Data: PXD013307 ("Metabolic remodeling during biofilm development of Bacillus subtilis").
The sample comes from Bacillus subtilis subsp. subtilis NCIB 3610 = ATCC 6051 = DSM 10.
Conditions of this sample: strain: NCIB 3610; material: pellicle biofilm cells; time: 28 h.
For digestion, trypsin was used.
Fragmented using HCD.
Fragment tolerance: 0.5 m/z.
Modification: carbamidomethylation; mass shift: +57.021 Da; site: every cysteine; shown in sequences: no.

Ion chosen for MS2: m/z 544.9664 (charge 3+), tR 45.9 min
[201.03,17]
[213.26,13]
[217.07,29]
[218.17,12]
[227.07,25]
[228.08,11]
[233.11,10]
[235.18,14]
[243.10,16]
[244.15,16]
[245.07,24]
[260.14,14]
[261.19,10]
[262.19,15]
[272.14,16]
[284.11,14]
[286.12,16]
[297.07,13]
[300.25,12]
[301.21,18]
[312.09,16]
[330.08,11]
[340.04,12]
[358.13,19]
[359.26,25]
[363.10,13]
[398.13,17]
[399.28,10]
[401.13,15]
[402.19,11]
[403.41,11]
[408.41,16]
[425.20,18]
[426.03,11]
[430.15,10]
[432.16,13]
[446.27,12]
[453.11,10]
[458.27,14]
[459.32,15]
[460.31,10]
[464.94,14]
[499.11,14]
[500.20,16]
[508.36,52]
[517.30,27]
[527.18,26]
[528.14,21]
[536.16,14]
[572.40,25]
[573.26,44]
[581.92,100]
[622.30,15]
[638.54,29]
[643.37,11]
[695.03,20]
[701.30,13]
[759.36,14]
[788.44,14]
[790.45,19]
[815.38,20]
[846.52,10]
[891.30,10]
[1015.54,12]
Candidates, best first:
1. EDLIFSLNKPLTDK (near certain, 99%)
Mods: none | Molecular formula: C74H121N17O24 | Calculated mass: 1631.8770 Da | Intensity explained: 40% | Cleavages seen: 10 of 13 | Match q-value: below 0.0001 | From protein: Plipastatin synthase subunit E (ppsE, O31827) | Protein positions: 237-250 | Taxon: Bacillus subtilis | Precursor neutral mass: 1631.877 Da | Order not shown by the fragments: E1-D2, P10-L11, D13-K14
Ion assignments: [(262.19, "y2 +DK"), (363.10, "y3 +T"), (573.26, "y5 +PL"), (701.30, "y6 +K"), (815.38, "y7 +N"), (408.41, "y7++"), (464.94, "y8++ +L"), (1015.54, "y9 +S"), (508.36, "y9++"), (581.92, "y10++ +F"), (638.54, "y11++ +I"), (695.03, "y12++ +L"), (245.07, "b2 +ED"), (358.13, "b3 +L"), (227.07, "b2-H2O"), (217.07, "a2"), (330.08, "a3")]